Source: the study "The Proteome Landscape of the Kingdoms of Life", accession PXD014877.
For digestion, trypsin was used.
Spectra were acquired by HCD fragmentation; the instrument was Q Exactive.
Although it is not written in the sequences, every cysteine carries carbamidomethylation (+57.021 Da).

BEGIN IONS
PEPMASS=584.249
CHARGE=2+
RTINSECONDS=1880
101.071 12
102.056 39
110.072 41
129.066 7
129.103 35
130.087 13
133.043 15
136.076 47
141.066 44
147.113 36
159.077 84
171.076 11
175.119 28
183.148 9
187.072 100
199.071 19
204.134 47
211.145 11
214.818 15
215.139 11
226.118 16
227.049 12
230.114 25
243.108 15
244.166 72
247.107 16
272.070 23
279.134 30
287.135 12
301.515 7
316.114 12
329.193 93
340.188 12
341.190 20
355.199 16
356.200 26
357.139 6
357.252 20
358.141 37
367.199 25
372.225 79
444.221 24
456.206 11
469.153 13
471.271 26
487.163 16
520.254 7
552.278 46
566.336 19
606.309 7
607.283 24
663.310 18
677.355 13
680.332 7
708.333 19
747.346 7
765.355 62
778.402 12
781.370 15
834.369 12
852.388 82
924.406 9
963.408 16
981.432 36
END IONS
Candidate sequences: {"GEESGTYDGPR": "99%"}
Elemental formula: C47H70N14O21; Calculated monoisotopic mass: 1166.4840 Da; Explained intensity: 39%; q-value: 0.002; Precursor neutral mass: 1166.483 Da; Specificity: one end was not made by the enzyme; Order not shown by the fragments: G1-E2, G9-P10
Annotation: {"102.06": "immonium E", "136.08": "immonium Y", "159.08": "a2", "175.12": "y1", "187.07": "b2", "316.11": "b3", "329.19": "y3", "444.22": "y4", "607.28": "y5", "708.33": "y6", "747.35": "y7-H2O", "765.36": "y7", "834.37": "y8-H2O", "852.39": "y8", "981.43": "y9"}